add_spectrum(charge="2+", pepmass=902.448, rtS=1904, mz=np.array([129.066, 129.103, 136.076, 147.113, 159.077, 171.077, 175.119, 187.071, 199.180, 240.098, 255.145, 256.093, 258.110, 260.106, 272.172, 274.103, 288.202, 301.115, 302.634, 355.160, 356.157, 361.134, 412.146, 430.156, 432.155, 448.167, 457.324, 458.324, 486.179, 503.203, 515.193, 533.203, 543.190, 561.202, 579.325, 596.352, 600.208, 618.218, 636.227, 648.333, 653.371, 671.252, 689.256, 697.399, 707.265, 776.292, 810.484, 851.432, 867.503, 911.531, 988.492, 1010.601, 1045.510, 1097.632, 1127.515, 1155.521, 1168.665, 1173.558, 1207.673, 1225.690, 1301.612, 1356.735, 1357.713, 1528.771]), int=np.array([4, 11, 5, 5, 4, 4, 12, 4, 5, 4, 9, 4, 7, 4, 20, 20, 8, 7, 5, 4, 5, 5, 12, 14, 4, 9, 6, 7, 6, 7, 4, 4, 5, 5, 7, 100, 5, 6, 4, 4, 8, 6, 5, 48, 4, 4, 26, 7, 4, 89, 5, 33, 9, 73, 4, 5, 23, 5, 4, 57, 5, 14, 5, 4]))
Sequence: SSTGDMGASVTLTPGGLPR - 0.99
Modifications: none
Chemical formula: C74H126N22O28S
Calculated monoisotopic mass: 1802.8833 Da
Explained intensity: 76%
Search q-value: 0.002
Protein match: Calcium uniporter protein (A0A068Y265)
Location: 31-49
Taxon: Echinococcus multilocularis
Observed mass: 1802.881 Da
Matched peaks: internal GA 129.066; internal TG 159.077; y1 175.119; y2-NH3 255.145; internal TGD-H2O 256.093; b3-H2O 258.110; internal MGA 260.106; y2 272.172; internal TGD 274.103; internal STGD 361.134; b5-H2O 430.156; b5 448.167; b6-H2O 561.202; y6-NH3 579.325; y6 596.352; b7-H2O 618.218; b7 636.227; b8-H2O 689.256; y7 697.399; b8 707.265; b9-H2O 776.292; y8 810.484; y9 911.531; y10 1010.601; y11 1097.632; y12 1168.665; y13-H2O 1207.673; y13 1225.690; y14 1356.735; y16 1528.771

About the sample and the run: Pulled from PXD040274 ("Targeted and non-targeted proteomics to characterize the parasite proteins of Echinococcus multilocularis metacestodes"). The sample was prepared from Echinococcus multilocularis. Sample details: material: metacestode vesicle tissue; method: nanoLC C18, Q Exactive, data-dependent label-free. Proteins were proteolysed with trypsin. Fragmentation by HCD.